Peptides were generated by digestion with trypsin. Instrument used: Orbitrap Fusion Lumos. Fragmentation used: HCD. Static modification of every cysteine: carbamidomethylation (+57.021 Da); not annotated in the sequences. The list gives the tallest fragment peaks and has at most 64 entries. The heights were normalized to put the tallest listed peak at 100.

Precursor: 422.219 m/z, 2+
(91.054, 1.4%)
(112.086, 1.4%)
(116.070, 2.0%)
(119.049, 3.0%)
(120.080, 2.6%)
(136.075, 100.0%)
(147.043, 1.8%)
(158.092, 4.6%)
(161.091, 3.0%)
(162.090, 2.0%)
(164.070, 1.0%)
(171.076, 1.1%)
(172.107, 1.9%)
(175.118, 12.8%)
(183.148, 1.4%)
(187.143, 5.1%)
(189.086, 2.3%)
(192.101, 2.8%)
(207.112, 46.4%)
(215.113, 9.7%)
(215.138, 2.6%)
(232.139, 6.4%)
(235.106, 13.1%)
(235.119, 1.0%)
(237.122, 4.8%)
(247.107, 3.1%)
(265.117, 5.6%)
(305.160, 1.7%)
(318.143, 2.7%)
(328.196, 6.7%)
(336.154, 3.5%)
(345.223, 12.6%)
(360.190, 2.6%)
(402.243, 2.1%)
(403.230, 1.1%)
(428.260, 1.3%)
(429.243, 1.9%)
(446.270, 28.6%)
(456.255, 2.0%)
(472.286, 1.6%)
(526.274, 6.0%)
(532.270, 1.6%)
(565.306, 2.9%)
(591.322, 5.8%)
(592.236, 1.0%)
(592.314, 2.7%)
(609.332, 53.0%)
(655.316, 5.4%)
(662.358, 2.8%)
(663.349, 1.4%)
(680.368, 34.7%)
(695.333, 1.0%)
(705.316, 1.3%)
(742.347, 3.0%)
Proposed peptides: {"YAYTIGR": "very high, 99%"}
Formula: C39H58N10O11; Monoisotopic mass: 842.4287 Da; Intensity explained: 85%; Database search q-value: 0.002; Cleavage: one end was not made by the enzyme
Peaks accounted for:
m/z 175.118: y1
m/z 232.139: y2
m/z 345.223: y3
m/z 446.270: y4
m/z 609.332: y5
m/z 680.368: y6
m/z 235.106: b2
m/z 158.092: y1-17
m/z 215.113: y2-17
m/z 328.196: y3-17
m/z 428.260: y4-18
m/z 429.243: y4-17
m/z 591.322: y5-18
m/z 662.358: y6-18
m/z 663.349: y6-17
m/z 207.112: a2
m/z 187.143: internal-TI-28
m/z 215.138: internal-TI
m/z 237.122: internal-YT-28
m/z 247.107: internal-YT-18
m/z 265.117: internal-YT
m/z 318.143: internal-AYT-18
m/z 336.154: internal-AYT
m/z 112.086: Imm-R-17
m/z 136.075: Imm-Y